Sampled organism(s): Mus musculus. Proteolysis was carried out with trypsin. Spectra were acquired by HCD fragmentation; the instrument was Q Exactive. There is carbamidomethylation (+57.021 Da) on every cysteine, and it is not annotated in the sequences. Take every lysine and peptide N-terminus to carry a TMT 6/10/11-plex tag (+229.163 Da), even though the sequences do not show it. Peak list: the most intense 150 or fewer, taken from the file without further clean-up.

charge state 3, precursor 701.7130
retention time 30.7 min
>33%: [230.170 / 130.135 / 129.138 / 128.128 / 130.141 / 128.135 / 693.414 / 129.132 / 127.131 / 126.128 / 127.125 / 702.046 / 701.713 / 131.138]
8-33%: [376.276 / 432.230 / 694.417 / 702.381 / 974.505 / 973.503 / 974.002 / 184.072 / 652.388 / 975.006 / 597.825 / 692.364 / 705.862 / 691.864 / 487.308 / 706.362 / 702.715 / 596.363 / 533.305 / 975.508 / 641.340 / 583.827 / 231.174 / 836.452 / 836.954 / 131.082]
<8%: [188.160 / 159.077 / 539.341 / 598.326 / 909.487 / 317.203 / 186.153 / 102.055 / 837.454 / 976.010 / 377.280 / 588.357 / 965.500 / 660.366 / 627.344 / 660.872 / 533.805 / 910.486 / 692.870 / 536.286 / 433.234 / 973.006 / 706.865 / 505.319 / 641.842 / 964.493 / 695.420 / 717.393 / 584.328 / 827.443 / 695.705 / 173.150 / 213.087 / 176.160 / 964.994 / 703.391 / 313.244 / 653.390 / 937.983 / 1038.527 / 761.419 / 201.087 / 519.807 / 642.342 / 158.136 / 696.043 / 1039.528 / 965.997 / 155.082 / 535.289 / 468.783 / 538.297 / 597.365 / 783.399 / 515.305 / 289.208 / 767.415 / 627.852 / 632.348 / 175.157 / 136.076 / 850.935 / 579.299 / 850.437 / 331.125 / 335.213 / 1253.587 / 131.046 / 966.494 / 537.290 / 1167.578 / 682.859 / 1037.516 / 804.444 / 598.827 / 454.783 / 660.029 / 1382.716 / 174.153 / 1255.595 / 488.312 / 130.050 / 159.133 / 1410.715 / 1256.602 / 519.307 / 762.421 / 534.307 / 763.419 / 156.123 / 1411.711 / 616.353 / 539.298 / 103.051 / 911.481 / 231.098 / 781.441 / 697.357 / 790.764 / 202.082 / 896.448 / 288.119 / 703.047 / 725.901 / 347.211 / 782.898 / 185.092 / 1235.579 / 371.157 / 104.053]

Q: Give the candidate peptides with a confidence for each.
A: SDFKEESEPGYK
Posterior probability: 99%
Alternatives: n/a

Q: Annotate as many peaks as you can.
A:
102.055: immonium E
126.128: tag reporter
127.125: tag reporter
127.131: tag reporter
128.128: tag reporter
128.135: tag reporter
129.132: tag reporter
129.138: tag reporter
130.135: tag reporter
130.141: tag reporter
131.138: tag reporter
136.076: immonium Y
230.170: cleaved tag
231.174: cleaved tag M+1
289.208: a(1)
317.203: b(1)
347.211: y(4)(2+)
371.157: internal-SEPG
376.276: y(1)
377.280: y(1) M+1
432.230: b(2)
433.234: b(2) M+1
468.783: b(4)(2+)
533.305: b(5)(2+)
533.805: b(5)(2+) M+1
534.307: b(5)(2+) M+2
539.341: y(2)
579.299: b(3)
596.363: y(3)
597.365: y(3) M+1
597.825: b(6)(2+)
598.326: b(6)(2+) M+1
598.827: b(6)(2+) M+2
616.353: internal-KEE
641.340: b(7)(2+)
641.842: b(7)(2+) M+1
642.342: b(7)(2+) M+2
693.414: y(4)
694.417: y(4) M+1
695.420: y(4) M+2
695.705: precursor-18(3+)
696.043: precursor-18(3+) M+1
701.713: precursor(3+)
702.046: precursor(3+) M+1
702.381: precursor(3+) M+2
702.715: precursor(3+) M+3
705.862: b(8)(2+)
706.362: b(8)(2+) M+1
706.865: b(8)(2+) M+2
763.419: internal-FKEE
782.898: b(10)(2+)
783.399: b(10)(2+) M+1
804.444: y(5)-18
827.443: y(10)-18(2+)
836.452: y(10)(2+)
836.954: y(10)(2+) M+1
837.454: y(10)(2+) M+2
909.487: y(6)
910.486: y(6) M+1
911.481: y(6) M+2
1038.527: y(7)
1039.528: y(7) M+1
1167.578: y(8)
1382.716: a(8)
1410.715: b(8)
1411.711: b(8) M+1

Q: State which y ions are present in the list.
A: y1, y2, y3, y4, y6, y7, y8 and y10.

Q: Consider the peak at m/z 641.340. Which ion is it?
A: m/z 641.340 = b(7)(2+); the first 7 residues (SDFKEES), charge 2+.

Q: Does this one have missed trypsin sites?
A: The number of missed sites is 1: after K4.